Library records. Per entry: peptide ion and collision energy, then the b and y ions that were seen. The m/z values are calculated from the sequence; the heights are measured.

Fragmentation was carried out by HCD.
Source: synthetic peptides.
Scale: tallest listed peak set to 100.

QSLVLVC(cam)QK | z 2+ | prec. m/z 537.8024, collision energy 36
147.113 13 y1
216.098 18 b2
275.171 22 y2
329.182 18 b3
435.202 100 y3
534.270 67 y4
647.354 91 y5
746.423 39 y6
859.507 19 y7
946.539 7 y8

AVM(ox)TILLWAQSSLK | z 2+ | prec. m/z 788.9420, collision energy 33
147.113 22 y1
171.113 21 b2
260.197 13 y2
318.148 41 b3
347.229 9 y3
419.196 28 b4
434.261 26 y4
532.280 7 b5
562.320 24 y5
633.357 44 y6
645.364 6 b6
758.448 6 b7
819.436 73 y7
932.520 65 y8
1045.604 100 y9
1143.623 5 b10
1158.688 19 y10
1259.736 31 y11

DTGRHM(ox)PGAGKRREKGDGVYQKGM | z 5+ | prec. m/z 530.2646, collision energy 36
150.058 17 y1
207.080 24 y2
217.082 22 b2
284.135 66 b5^2+
313.652 10 y5^2+
335.175 27 y3
357.653 56 b6^2+
430.204 17 b4
449.210 2 y8^2+
463.233 24 y4
551.295 10 y14^3+
567.263 100 b5
584.301 7 b16^3+
593.981 5 y16^3+
612.988 7 y17^3+
622.643 5 b17^3+
626.297 20 y5
641.650 7 b18^3+
645.339 93 y18^3+
674.673 32 b19^3+
694.351 15 y19^3+
729.028 22 b20^3+
771.714 7 b21^3+
782.387 7 y7
783.389 5 b14^2+

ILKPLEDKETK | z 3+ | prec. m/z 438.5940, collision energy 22
147.113 3 y1
227.175 14 b2
248.160 16 y2
253.153 3 y4^2+
310.666 20 y5^2+
347.729 2 b6^2+
377.203 2 y3
469.289 1 b8^2+
480.256 29 y8^2+
505.298 2 y4
533.811 20 b9^2+
544.303 100 y9^2+
565.407 1 b5
600.845 66 y10^2+
620.325 4 y5
694.450 7 b6
749.368 4 y6
809.477 2 b7
862.452 1 y7
959.504 15 y8